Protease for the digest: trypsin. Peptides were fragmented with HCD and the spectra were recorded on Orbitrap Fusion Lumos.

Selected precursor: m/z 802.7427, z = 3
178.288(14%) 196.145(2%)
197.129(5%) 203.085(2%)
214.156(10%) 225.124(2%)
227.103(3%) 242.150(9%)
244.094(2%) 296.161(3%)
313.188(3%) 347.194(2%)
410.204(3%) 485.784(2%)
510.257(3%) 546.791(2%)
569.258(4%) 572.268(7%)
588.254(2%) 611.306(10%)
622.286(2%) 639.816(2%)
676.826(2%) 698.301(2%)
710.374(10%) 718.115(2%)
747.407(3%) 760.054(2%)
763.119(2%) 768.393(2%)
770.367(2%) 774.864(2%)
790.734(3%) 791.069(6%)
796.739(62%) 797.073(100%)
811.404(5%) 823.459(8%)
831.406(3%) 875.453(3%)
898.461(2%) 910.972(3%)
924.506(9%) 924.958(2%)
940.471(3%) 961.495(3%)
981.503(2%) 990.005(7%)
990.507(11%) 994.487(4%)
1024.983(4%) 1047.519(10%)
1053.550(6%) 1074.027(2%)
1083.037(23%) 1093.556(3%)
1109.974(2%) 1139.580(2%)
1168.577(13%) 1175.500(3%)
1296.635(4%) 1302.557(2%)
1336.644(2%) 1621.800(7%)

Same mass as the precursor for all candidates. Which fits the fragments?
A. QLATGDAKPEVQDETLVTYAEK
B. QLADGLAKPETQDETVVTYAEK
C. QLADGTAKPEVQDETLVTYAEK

C; QLADGTAKPEVQDETLVTYAEK.

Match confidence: high
Fragment matches:
- 214.156: a2
- 225.124: b2-NH3
- 227.103: int PE
- 242.150: b2
- 244.094: int QD
- 296.161: b3-NH3
- 313.188: b3
- 347.194: y3
- 410.204: b4-H2O
- 510.257: y4
- 546.791: b11-H2O²⁺
- 569.258: b6-NH3
- 611.306: y5
- 639.816: y11-H2O²⁺
- 698.301: int PEVQDE
- 710.374: y6
- 760.054: y21³⁺
- 768.393: b8-NH3
- 796.739: prec-H2O³⁺
- 797.073: prec-NH3³⁺
- 811.404: y14²⁺
- 823.459: y7
- 875.453: y15²⁺
- 898.461: b17²⁺
- 910.972: y16²⁺
- 924.506: y8
- 940.471: b18-NH3²⁺
- 961.495: y17²⁺
- 990.005: y18²⁺
- 990.507: y18²⁺ M+1
- 994.487: b10-NH3
- 1047.519: y19²⁺
- 1053.550: y9
- 1074.027: y20-H2O²⁺
- 1083.037: y20²⁺
- 1093.556: b11-NH3
- 1139.580: y21²⁺
- 1168.577: y10
- 1296.635: y11
- 1336.644: b13-NH3
- 1621.800: y14